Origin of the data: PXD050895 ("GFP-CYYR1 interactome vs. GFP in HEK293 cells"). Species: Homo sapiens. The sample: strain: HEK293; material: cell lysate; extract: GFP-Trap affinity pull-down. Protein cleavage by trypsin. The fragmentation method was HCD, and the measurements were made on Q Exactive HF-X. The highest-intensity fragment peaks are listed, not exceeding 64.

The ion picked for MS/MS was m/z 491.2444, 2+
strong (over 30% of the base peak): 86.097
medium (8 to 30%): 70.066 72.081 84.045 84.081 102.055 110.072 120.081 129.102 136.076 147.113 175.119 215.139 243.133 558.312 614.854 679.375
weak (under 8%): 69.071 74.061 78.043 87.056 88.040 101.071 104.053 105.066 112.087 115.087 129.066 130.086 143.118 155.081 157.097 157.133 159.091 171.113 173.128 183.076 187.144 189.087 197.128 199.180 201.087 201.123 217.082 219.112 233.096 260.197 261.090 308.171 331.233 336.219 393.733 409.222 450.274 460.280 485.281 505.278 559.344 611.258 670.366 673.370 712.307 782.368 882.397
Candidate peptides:
- VGLTGFECR (confident, 98%)
PTMs: none
Formula: C42H68N12O13S
Calculated mass: 980.4750 Da
Mass error: -0.7 ppm
Backbone bonds with an ion: 4 of 8
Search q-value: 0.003
Protein match: AN1-type zinc finger protein 6 (ZFAND6, Q6FIF0)
Protein positions: 156-164
Measured neutral mass: 980.474 Da
Order taken from the database: V1-G2, G5-C8
Matched peaks: 86.097 (immonium L/I) | 72.081 (immonium V) | 129.102 (a2+) | 120.081 (immonium F) | 215.139 (internal LT) | 175.119 (y1+) | 84.045 (immonium E-H2O) | 102.055 (immonium E) | 712.307 (y6+) | 611.258 (y5+) | 74.061 (immonium T) | 157.097 (b2+) | 197.128 (internal LT-H2O) | 143.118 (internal GL-CO) | 187.144 (internal LT-CO) | 112.087 (immonium R-NH3) | 171.113 (internal GL)